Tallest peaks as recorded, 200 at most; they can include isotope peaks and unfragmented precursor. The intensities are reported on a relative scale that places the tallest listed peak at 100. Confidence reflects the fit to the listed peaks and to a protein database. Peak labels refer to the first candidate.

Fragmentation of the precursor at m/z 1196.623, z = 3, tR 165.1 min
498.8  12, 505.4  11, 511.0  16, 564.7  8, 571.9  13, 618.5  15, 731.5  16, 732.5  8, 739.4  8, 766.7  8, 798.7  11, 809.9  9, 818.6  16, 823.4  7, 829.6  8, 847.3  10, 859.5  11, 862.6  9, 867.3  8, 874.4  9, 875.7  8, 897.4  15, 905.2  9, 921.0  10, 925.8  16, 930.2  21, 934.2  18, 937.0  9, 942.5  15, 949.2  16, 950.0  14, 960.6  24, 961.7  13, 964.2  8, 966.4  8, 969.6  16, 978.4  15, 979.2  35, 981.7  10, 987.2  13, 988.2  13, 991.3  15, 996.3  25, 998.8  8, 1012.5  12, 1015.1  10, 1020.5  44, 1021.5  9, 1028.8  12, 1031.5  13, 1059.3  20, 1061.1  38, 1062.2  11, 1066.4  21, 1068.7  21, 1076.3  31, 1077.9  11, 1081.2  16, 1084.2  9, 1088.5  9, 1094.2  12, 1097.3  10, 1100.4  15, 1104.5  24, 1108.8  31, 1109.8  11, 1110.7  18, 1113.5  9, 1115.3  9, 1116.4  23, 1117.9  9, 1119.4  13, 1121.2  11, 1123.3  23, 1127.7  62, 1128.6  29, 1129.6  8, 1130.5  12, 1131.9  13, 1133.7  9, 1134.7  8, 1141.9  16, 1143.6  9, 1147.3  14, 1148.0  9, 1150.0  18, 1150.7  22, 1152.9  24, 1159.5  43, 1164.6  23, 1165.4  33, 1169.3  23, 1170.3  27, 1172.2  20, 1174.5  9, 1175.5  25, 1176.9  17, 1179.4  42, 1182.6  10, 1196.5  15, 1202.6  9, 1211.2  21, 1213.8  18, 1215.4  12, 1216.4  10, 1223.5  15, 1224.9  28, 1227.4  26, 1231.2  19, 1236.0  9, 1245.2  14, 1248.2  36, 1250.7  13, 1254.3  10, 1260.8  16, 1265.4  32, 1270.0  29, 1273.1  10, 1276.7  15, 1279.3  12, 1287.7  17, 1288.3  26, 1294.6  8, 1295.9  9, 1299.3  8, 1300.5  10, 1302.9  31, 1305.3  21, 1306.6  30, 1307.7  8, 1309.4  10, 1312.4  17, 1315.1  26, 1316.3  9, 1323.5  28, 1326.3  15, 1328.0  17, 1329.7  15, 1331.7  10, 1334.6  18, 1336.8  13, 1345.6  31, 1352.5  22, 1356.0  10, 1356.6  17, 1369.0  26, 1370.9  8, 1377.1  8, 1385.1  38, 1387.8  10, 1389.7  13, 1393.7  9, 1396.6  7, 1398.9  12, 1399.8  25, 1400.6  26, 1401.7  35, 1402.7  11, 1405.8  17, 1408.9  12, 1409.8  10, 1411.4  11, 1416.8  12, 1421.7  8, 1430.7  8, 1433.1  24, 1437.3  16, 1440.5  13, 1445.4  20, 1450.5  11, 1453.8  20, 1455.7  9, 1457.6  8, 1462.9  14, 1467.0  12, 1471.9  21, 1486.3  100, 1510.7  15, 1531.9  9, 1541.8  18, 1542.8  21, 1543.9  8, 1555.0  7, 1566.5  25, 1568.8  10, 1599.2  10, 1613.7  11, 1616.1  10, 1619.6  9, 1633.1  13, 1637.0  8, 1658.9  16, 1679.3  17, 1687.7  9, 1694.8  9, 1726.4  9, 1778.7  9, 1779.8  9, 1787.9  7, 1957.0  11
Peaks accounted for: 505.4 y2+ | 618.5 y3+ | 731.5 y4+ | 732.5 y4+ isotope | 859.5 y5+ | 874.4 b6+ | 905.2 b14++ | 960.6 y6+ | 961.7 y6+ isotope | 1088.5 b8+ | 1175.5 b9+ | 1250.7 y19++ | 1265.4 b20++ | 1287.7 y9+ | 1306.6 b10+ | 1307.7 b10+ isotope | 1416.8 y10+ | 1453.8 b11+ | 1694.8 b13+
Proposed sequence: (+229.16)-NSLDTNLTSMFLQNFSEEDLVTQILEK(+229.16)
Estimated confidence: 0.90
PTMs: a TMT 6/10/11-plex tag on the N-terminus and a TMT 6/10/11-plex tag on K27
Share of listed intensity explained: 9%
Bond coverage: 15 of 26
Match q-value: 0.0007
Organism: Homo sapiens
Observed mass: 3586.847 Da

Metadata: organism=Homo sapiens. Sample conditions: fraction: 17. Digestion of the proteins employed trypsin. The mass spectrometer used was Orbitrap Fusion Lumos, with CID as the fragmentation method. Fragment m/z values are accurate only to about 0.5.